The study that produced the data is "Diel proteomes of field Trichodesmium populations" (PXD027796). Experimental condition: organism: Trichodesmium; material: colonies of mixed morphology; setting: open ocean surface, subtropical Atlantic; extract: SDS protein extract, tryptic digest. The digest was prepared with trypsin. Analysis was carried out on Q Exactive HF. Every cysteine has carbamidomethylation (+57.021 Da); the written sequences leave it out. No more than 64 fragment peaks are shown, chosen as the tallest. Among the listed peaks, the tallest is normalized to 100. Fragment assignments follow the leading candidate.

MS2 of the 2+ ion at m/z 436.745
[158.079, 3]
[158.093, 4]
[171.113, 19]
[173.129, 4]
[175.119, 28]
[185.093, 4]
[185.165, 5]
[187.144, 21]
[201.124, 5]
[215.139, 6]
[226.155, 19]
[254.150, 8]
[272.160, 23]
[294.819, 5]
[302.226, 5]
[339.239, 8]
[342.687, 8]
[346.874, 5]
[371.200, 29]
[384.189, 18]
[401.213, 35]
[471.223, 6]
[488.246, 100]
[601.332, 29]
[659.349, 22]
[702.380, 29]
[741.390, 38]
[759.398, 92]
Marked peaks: 175.119 (y1), 401.213 (y3), 488.246 (y4), 601.332 (y5), 702.380 (y6), 759.398 (y7), 171.113 (b2), 272.160 (b3), 158.093 (y1-NH3), 384.189 (y3-NH3), 471.223 (y4-NH3), 342.687 (y6-H2O++), 741.390 (y7-H2O), 371.200 (y7-H2O++), 254.150 (b3-H2O), 173.129 (int(LS-CO)), 185.093 (int(SP)), 187.144 (int(TL-CO)), 201.124 (int(LS)), 215.139 (int(TL))
Proposed sequence: IGTLSPER
Certainty: 99%
Modified residues: none; Monoisotopic mass: 871.4763 Da; Explained intensity: 88%; Measured neutral mass: 871.475 Da